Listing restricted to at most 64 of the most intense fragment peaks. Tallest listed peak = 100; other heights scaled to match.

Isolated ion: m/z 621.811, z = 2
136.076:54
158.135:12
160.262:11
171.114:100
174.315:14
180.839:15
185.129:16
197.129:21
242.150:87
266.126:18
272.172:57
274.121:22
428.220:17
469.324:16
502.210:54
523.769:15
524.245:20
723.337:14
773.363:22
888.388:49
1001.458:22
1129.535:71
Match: LGALDATVHQSM
Certainty: 0.99
Matched intensity: 57%
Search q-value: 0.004
Protein match: protein disulfide-isomerase (LOC113496778, A0A7E5VUT9)
Species: Trichoplusia ni
Termini: one end was not made by the enzyme
Stretches of unproven order: A6-V8, H9-M12
Fragment ions:
| m/z | ion |
|---|---|
| 502.210 | y4 |
| 773.363 | y7 |
| 888.388 | y8 |
| 1129.535 | y11 |
| 171.114 | b2 |
| 242.150 | b3 |
| 185.129 | internal-AL |
| 266.126 | internal-HQ |

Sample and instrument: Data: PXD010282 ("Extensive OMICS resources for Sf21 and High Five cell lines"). Organisms in this study: Spodoptera frugiperda and Trichoplusia ni. Sample conditions: strain: High Five; material: cells; extract: tryptic peptides, high pH reversed-phase prefractionated; method: MaxQuant Andromeda peak list, HCD FTMS. The peptides result from digestion with trypsin. Charge deconvolution was applied to those fragments whose charge was readable.